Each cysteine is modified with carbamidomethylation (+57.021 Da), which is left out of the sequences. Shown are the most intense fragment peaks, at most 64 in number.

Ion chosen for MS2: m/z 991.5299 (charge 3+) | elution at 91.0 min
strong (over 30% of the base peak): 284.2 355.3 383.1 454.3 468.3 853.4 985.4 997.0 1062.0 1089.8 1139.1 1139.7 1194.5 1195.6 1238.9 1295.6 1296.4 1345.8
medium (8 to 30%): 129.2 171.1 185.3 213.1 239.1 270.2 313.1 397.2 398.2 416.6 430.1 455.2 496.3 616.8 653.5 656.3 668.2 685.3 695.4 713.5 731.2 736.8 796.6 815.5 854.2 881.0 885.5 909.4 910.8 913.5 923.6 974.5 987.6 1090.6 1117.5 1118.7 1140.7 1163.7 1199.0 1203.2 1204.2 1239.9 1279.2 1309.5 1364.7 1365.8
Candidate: LGLVLAQVGETADIKVSDDEVN[+0.9840]QALFAR, probability 0.40; LGLVLAQVGETADIKVSDDEVNQALFAR picked at isotope +1, probability 0.25; LGLVLAQVGETADIKVSDDEVNQ[+0.9840]ALFAR, probability 0.15
Precursor neutral mass: 2971.568 Da
Peak identities, assuming the first:
  1163.7 y10
  1365.8 y12
  853.4 y15 2+
  910.8 y16 2+
  997.0 y18 2+
  1062.0 y19 2+
  1089.8 y20 2+
  1139.7 y21 2+
  1238.9 y23 2+
  1295.6 y24 2+
  171.1 b2
  284.2 b3
  383.1 b4
  496.3 b5
  695.4 b7
  1199.0 b23 2+
  985.4 precursor-H2O 3+

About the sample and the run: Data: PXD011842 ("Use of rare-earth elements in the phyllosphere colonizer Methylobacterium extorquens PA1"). The sample derives from Methylorubrum extorquens PA1. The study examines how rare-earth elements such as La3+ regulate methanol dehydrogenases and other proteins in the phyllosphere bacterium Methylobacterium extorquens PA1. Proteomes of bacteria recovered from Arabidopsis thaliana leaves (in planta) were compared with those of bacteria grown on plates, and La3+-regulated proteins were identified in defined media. Sample conditions: strain: PA1; material: bacterial cells. Peptides were produced with trypsin as the protease. Acquisition details: instrument Orbitrap Fusion, fragmentation HCD. Expect fragment mass errors of up to 0.5 m/z.